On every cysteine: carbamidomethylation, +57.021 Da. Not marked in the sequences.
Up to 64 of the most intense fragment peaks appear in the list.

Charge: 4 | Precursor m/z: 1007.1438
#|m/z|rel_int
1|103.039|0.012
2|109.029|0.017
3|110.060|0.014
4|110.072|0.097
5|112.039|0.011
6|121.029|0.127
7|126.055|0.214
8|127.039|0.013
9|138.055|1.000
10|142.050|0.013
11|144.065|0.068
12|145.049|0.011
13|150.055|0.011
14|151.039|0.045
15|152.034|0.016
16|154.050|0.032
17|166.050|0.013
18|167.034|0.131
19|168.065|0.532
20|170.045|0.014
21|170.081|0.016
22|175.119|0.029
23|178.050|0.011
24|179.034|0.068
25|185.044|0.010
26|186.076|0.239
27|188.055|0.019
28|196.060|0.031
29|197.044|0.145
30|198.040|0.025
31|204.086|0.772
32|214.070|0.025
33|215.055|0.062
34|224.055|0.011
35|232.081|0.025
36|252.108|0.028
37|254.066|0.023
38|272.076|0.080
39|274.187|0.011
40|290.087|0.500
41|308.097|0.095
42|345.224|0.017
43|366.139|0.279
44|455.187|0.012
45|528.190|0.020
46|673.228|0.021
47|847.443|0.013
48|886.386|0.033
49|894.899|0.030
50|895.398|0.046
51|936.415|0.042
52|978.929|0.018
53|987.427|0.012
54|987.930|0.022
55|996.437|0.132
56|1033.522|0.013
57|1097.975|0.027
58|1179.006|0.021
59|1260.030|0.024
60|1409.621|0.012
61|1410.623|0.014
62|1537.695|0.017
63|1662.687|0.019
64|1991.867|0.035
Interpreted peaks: 138.06: HexNAc fragment, 204.09: HexNAc, 168.07: HexNAc-2H2O, 290.09: NeuGc-H2O, 366.14: HexHexNAc, 186.08: HexNAc-H2O, 996.44: Y1(2+), 110.07: imm H, 308.10: NeuGc, 144.07: HexNAc fragment, 895.40: Y0(2+) isotope, 1991.87: Y1, 894.90: Y0(2+), 175.12: y1, 252.11: b2, 1097.98: Y2(2+), 1260.03: Y4(2+), 1179.01: Y3(2+), 528.19: Hex2HexNAc, 1537.70: y12, 345.22: y3, 1410.62: y11 isotope, 1033.52: y8, 847.44: y7, 1409.62: y11, 274.19: y2
Suggested sequence: HN[Glycan:HexNAc4Hex5NeuGc2]QSCEWCQTLAVR (fairly high, 90%)
Intensity explained: 74%; Organism: Mus musculus

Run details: The sample derives from Mus musculus. enzyme=trypsin. Which instrument? Q Exactive.